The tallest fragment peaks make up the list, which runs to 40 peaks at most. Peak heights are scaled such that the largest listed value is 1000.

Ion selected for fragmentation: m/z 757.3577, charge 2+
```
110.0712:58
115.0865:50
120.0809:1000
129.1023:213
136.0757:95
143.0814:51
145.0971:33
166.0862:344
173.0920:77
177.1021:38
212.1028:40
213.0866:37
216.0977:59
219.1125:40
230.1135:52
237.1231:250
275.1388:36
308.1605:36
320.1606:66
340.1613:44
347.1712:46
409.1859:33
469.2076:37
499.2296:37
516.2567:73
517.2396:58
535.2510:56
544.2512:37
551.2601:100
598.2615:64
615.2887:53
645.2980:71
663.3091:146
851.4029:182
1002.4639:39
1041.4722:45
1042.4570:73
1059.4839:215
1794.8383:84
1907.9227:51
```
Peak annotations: 166.0862: y1 +F | 237.1231: y2 +A | 308.1605: y3 +A | 851.4029: y9 | 173.0920: b2 +TA | 320.1606: b3 +F | 535.2510: b5 +SQ | 663.3091: b6 +Q | 1002.4639: b10 | 1059.4839: b11 +G | 219.1125: y2-H2O | 517.2396: b5-H2O | 645.2980: b6-H2O | 1041.4722: b11-H2O | 1042.4570: b11-NH3 | 145.0971: a2 | 115.0865: int AA-CO | 143.0814: int AA | 212.1028: int PN | 216.0977: int SQ | 340.1613: int QPN | 347.1712: int AGFA | 544.2512: int PNGAGF | 120.0809: Imm-F
ID: TAFSQQPNGAGFAAF, 0.99
Modifications: none; Formula: C69H96N18O21; Share of listed intensity explained: 74%; Protein match: Arf-GAP domain and FG repeat-containing protein 1 (AGFG1, P52594); Protein positions: 505-519; Protein's organism: Homo sapiens; Measured neutral mass: 1512.701 Da

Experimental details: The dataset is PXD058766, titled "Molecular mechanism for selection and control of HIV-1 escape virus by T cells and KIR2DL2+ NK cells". The study covers Homo sapiens and Human immunodeficiency virus 1. No protease digestion was performed before the peptides were measured. The instrument in this experiment was Q Exactive HF.